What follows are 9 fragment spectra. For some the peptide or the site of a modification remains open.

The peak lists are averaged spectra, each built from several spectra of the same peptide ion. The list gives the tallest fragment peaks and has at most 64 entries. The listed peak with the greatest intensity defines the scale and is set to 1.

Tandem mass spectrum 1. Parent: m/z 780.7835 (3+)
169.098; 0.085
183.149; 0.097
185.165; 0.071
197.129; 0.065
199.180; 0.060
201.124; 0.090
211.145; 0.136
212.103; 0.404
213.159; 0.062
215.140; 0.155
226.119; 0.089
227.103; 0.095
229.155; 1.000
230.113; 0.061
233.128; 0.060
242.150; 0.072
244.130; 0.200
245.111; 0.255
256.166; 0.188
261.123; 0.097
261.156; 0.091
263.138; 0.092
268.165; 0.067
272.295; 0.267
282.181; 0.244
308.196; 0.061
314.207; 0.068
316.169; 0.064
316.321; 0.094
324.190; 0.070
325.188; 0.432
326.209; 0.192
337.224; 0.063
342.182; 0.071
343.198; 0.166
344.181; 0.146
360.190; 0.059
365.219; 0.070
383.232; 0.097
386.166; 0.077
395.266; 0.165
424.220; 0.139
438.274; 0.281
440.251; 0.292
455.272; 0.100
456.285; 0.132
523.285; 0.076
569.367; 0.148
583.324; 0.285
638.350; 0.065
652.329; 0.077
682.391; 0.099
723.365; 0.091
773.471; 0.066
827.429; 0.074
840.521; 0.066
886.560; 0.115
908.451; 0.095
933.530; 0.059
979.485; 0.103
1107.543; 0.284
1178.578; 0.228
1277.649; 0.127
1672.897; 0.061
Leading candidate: VLA(me3)MLVPALLVAGAANAAEVYNK
Match confidence: firm, 99%
Could also be: -
Modifications: trimethylation on A3
Formula: C108H182N26O29S
Intensity explained: 19%
From protein: Putative outer membrane protein YedS (yedS, P76335)
Protein positions: 5-27
Peak annotations:
y2: 261.156
y3: 424.220
y4: 523.285
y5: 652.329
y6: 723.365
y8: 908.451
y9: 979.485
y11: 1107.543
y12: 1178.578
y13: 1277.649
b2: 213.159
y2-NH3: 244.130
y19-H2O(2+): 933.530
a2: 185.165

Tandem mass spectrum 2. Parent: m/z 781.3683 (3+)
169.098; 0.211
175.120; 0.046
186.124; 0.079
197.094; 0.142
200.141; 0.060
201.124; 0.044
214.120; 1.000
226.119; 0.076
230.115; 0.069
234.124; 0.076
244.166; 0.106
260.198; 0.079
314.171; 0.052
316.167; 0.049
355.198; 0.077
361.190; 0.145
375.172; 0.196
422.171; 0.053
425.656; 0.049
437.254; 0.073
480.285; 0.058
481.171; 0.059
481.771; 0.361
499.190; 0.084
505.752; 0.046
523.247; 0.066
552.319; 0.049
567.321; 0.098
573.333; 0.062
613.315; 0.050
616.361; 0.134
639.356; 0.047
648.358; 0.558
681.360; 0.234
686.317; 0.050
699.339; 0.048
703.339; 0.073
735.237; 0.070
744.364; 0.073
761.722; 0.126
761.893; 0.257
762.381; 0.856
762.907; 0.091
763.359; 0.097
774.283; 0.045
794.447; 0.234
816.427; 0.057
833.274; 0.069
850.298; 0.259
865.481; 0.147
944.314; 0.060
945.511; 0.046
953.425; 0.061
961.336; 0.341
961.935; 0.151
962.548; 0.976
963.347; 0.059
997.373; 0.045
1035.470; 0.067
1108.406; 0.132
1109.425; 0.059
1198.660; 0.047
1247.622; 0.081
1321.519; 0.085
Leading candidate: VNFPEKQGC(diox)C(cam)GQPAINSGYIK
Match confidence: firm, 99%
Could also be: -
Modifications: dioxidation on C9 and carbamidomethylation on C10
Formula: C100H156N28O33S2
Intensity explained: 30%
From protein: Uncharacterized protein YkgE (ykgE, P77252)
Protein positions: 33-53
Peak annotations:
y2: 260.198
y4: 480.285
y5: 567.321
y6: 681.360
y7: 794.447
y8: 865.481
y9(2+): 481.771
b2: 214.120
b3: 361.190
b9: 1035.470
y9-NH3: 945.511
b2-NH3: 197.094
a2: 186.124
internal-PEK: 355.198
internal-NSGY: 422.171

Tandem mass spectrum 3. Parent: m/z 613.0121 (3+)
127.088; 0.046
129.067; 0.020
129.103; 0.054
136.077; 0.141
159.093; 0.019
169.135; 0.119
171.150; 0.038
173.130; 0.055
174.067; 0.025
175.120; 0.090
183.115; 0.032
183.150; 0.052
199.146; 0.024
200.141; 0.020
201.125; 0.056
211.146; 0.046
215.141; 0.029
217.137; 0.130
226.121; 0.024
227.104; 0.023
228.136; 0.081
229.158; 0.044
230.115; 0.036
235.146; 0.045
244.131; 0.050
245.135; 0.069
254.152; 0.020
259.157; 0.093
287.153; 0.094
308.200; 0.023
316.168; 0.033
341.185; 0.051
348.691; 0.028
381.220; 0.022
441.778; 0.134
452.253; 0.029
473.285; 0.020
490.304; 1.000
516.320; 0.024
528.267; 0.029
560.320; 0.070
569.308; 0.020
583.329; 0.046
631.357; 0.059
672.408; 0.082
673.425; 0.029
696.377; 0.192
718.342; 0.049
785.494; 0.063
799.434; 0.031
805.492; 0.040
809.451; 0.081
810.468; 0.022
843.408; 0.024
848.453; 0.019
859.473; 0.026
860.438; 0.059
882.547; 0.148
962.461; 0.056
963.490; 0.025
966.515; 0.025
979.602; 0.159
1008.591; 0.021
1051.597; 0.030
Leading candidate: GAVASLTSVAK(carb)LPFAYAK
Match confidence: fair, 65%
Could also be: (carb)-GAVASLTSVAKLPFAYAK - speculative, 25%
The peaks do not settle the modification site.
From protein: Formate acetyltransferase 1 (pflB, P09373)
Protein positions: 644-661
Peak annotations, taking the likeliest candidate:
y3: 381.220
y4: 452.253
y6: 696.377
y6(2+): 348.691
y7: 809.451
y9: 1051.597
b2: 129.067
b3: 228.136
y1-H2O: 129.103
y2-NH3: 201.125
a3: 200.141
imm. Y: 136.077
y7 13C: 810.468

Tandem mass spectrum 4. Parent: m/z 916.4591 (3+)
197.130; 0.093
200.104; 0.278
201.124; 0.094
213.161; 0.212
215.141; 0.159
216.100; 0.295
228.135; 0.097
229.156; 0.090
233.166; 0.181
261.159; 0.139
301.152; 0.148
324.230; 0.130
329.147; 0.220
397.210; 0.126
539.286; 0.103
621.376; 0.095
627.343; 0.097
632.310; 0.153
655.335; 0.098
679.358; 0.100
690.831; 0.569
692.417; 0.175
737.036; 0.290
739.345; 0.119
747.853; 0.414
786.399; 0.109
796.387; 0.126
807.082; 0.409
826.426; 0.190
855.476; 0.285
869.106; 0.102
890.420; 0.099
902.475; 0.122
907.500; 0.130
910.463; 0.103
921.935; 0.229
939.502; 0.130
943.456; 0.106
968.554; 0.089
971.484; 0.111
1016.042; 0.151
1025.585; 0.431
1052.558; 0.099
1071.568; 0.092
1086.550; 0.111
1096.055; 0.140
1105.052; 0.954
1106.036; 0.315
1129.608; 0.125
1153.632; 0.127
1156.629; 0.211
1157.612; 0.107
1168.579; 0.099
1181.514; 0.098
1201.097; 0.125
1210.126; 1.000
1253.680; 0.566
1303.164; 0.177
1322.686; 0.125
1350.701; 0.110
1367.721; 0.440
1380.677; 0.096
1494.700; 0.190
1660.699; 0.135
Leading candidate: AAGEPLPAVVPAGPDNPMGLYALYIGR plus a potassium ion in place of a proton (+37.956 Da), site not determined
Match confidence: firm, 99%
Could also be: -
From protein: Probable L,D-transpeptidase YbiS (ybiS, P0AAX8)
Protein positions: 163-189
Peak annotations:
y5: 621.376
y6: 692.417
y7: 855.476
y8: 968.554
y9: 1025.585
y10: 1156.629
y11: 1253.680
y11(2+): 627.343
y12: 1367.721
y17(2+): 921.935
y18(2+): 971.484
y21(2+): 1105.052
y23(2+): 1210.126
y25(2+): 1303.164
y25(3+): 869.106
b3: 200.104
b4: 329.147
b6: 539.286
b15: 1380.677
b16: 1494.700
y12-NH3: 1350.701
y21-H2O(2+): 1096.055
a4: 301.152
precursor-H2O(3+): 910.463
internal-VP: 197.130
internal-GEPL: 397.210

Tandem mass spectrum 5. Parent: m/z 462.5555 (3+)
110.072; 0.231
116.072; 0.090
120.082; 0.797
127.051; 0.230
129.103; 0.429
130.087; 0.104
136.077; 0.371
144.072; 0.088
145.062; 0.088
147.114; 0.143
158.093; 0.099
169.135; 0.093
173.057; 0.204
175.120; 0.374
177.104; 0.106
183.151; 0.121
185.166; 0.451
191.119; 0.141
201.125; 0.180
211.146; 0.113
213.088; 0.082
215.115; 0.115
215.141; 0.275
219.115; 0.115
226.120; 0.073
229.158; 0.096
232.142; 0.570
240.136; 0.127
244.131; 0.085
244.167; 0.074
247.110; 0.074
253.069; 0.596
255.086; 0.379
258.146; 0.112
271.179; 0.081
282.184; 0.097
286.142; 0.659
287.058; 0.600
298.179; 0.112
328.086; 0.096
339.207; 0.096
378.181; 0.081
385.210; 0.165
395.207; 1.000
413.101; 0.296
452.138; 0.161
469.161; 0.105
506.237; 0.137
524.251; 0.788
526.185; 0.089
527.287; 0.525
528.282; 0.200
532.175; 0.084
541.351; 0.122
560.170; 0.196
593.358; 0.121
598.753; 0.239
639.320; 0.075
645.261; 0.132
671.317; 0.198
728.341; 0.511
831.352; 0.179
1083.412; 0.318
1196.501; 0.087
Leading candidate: GDIVLC(cam)GFEYGR
Match confidence: firm, 99%
Could also be: -
Modifications: carbamidomethylation on C6
Formula: C61H92N16O19S
Intensity explained: 42%
From protein: Translation initiation factor IF-2 (infB, P0A705)
Protein positions: 594-605
Peak annotations:
y1: 175.120
y2: 232.142
y3: 395.207
y4: 524.251
y5: 671.317
y6: 728.341
b2: 173.057
b3: 286.142
b4: 385.210
y1-NH3: 158.093
y2-NH3: 215.115
y3-NH3: 378.181
y4-H2O: 506.237
a2: 145.062
a3: 258.146
imm. F: 120.082
imm. Y: 136.077

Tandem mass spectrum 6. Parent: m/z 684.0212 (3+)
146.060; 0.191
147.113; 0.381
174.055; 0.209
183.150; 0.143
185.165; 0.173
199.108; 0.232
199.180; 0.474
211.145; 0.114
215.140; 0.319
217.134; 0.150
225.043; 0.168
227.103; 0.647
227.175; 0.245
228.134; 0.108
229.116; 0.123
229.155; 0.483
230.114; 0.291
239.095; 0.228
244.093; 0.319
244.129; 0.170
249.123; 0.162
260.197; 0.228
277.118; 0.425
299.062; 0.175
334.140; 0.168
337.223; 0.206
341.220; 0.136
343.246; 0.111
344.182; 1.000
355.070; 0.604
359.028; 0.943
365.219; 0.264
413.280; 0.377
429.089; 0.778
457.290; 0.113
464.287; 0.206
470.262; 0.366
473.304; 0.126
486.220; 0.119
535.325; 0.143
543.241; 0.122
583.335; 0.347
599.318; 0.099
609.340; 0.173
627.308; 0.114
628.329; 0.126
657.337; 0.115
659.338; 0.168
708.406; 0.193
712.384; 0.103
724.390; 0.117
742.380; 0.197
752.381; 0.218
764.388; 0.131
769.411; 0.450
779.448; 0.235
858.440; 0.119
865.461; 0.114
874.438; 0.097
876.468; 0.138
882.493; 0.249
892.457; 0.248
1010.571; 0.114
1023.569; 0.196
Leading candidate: IINELEGIFEGAGW(triox)NVIK
Match confidence: firm, 99%
Could also be: -
Modifications: trioxidation on W14
Formula: C93H144N22O30
Intensity explained: 26%
From protein: Pyruvate dehydrogenase E1 component (aceE, P0AFG8)
Protein positions: 275-292
Peak annotations:
y1: 147.113
y2: 260.197
y4: 473.304
y6: 764.388
y8: 892.457
b2: 227.175
b3: 341.220
b4: 470.262
b5: 583.335
b6: 712.384
b7: 769.411
b8: 882.493
b7-NH3: 752.381
b8-NH3: 865.461
a2: 199.180
internal-FEG: 334.140
internal-NELE: 486.220

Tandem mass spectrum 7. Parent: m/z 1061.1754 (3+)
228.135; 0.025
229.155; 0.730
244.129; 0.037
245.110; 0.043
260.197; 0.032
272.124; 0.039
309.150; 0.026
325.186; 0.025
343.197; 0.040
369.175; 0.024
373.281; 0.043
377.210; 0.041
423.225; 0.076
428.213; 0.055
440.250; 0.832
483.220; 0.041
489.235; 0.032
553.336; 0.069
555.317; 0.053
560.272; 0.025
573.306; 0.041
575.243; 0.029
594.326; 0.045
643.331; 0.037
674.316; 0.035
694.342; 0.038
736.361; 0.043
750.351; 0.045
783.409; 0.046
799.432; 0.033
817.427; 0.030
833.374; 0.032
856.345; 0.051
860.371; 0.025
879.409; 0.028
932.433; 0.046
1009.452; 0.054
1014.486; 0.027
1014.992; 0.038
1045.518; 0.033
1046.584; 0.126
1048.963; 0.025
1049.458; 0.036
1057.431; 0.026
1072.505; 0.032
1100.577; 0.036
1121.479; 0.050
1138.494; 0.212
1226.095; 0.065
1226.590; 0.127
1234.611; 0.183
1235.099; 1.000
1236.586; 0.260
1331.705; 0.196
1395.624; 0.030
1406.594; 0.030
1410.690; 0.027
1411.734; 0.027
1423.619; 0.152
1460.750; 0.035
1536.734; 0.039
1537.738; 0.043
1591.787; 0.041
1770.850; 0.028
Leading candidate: TKM(ox)Y(no2)KNIVDGNHQMEPGMPESFNVLLK
Match confidence: good, 90%
Could also be: -
Modifications: oxidation on M3 and nitration on Y4
Formula: C137H217N37O44S3
Intensity explained: 31%
From protein: DNA-directed RNA polymerase subunit beta (rpoB, P0A8V2)
Protein positions: 1302-1328
Peak annotations:
y2: 260.197
y3: 373.281
y9: 1046.584
y12: 1331.705
y13: 1460.750
y14: 1591.787
y18(2+): 1014.486
y22(2+): 1235.099
y22-H2O(2+): 1226.095
y22-NH3(2+): 1226.590
internal-VDG: 272.124
internal-PESFN: 575.243
internal-PESFNV: 674.316
y18(2+) 13C: 1014.992

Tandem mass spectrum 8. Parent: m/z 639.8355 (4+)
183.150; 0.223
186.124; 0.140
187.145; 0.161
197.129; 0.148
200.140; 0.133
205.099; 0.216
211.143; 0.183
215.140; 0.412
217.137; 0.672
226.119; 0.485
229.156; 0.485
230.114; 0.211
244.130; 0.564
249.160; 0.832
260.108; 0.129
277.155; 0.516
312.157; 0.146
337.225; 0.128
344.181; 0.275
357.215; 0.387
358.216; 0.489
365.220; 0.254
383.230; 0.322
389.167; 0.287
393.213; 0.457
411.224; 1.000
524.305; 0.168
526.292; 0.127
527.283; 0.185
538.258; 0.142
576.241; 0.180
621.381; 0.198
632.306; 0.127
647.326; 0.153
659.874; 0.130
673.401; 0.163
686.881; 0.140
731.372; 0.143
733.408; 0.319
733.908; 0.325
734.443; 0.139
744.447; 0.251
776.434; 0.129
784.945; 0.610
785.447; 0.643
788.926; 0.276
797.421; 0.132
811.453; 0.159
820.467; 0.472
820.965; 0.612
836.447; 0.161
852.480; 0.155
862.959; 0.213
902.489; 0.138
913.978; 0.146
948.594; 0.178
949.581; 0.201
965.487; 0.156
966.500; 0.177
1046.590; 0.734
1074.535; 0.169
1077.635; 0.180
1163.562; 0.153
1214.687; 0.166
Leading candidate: MLVSSNVTMQFGSKPLFENISVK
Match confidence: good, 90%
Could also be: -
Modifications: none
Formula: C114H186N28O34S2
Intensity explained: 26%
From protein: Probable ATP-binding protein YbiT (ybiT, P0A9U3)
Protein positions: 1-23
Peak annotations:
y7: 836.447
y9: 1046.590
y12(2+): 659.874
y13(2+): 733.408
y14(2+): 797.421
y15(2+): 862.959
b6: 632.306
b7: 731.372
y2-NH3: 229.156
y4-NH3(2+): 215.140
y14-NH3(2+): 788.926
a2: 217.137
internal-PLF: 358.216
y13(2+) 13C: 733.908

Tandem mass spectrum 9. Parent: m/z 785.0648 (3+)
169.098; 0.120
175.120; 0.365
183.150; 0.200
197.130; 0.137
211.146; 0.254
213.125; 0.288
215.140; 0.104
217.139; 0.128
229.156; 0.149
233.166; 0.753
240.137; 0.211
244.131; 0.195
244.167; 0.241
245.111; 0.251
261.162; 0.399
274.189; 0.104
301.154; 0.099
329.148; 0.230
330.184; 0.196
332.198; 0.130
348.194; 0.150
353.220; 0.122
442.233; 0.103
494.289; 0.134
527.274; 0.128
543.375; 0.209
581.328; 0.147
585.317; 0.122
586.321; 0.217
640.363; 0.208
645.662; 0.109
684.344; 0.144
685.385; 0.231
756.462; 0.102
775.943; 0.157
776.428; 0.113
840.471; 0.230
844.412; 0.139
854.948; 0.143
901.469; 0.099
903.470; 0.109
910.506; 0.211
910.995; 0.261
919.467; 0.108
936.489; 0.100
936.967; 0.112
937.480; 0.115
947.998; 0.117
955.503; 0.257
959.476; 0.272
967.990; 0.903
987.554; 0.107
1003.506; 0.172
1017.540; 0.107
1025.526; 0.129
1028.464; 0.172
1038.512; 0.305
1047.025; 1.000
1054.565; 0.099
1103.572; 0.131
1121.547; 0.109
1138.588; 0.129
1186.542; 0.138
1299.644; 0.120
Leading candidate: FLSAPEAVEYGLVDSILTHRN with a sodium ion in place of a proton (+21.982 Da); the site is not settled
Match confidence: firm, 99%
Could also be: -
From protein: ATP-dependent Clp protease proteolytic subunit (clpP, P0A6G7)
Protein positions: 187-207
Peak annotations:
y4: 527.274
y5: 640.363
y7: 840.471
y8: 955.503
y9: 1054.565
y15(2+): 854.948
y16(2+): 919.467
y17(2+): 967.990
y18(2+): 1003.506
y19(2+): 1047.025
y20(2+): 1103.572
b2: 261.162
b3: 348.194
b11: 1186.542
b12: 1299.644
y8-H2O: 937.480
y12-H2O(2+): 685.385
y17-NH3(2+): 959.476
y19-NH3(2+): 1038.512
b3-H2O: 330.184
a2: 233.166
internal-AP: 169.098
internal-LT-H2O: 197.130
internal-LT: 215.140

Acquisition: Taxon: Escherichia coli. Which fragmentation method? HCD.